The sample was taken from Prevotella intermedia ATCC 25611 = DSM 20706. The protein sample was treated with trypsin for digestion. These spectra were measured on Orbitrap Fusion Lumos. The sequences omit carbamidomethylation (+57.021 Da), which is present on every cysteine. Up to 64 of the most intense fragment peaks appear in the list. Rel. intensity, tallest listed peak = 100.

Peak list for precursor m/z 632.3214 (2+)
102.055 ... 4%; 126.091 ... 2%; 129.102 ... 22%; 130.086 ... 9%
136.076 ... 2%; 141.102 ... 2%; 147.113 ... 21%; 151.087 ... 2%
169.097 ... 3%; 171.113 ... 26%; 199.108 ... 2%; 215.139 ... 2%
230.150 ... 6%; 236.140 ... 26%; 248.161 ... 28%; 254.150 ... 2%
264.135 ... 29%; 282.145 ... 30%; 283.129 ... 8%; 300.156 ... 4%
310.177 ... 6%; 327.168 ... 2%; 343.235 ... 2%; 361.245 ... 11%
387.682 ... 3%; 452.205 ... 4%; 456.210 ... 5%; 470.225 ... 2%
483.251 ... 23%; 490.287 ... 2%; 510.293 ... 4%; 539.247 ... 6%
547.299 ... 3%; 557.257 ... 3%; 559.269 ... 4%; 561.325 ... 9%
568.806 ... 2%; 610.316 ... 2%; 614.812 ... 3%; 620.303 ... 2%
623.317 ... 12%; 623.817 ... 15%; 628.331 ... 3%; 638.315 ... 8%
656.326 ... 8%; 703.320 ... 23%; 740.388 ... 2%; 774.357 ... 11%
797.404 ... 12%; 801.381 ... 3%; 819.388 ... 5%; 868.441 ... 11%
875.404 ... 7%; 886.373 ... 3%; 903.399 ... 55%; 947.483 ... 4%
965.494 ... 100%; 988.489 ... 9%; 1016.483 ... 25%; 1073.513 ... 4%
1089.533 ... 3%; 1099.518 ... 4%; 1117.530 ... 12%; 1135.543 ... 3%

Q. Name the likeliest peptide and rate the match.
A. RLCASDAELTK, probability 99%

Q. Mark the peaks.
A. imm(E) at 102.055, y1-H2O at 129.102, y1-NH3 at 130.086, y1 at 147.113, internal LT at 215.139, y2-H2O at 230.150, y2 at 248.161, y3-H2O at 343.235, y3 at 361.245, b7++ at 387.682, b8++ at 452.205, b4-H2O at 483.251, y4 at 490.287, b10++ at 559.269, y5 at 561.325, precursor-H2O++ at 623.317, precursor-H2O++ iso1 at 623.817, b6 at 703.320, b7 at 774.357, a8 at 875.404, b8-NH3 at 886.373, b8 at 903.399, a9 at 988.489, b9 at 1016.483, y10-H2O at 1089.533, b10-H2O at 1099.518, b10 at 1117.530

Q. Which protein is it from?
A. Clostripain family protein (PIOMA14_I_1413, A0A0S3UK99), residues 354 to 364; number of other genes with the same peptide: 9.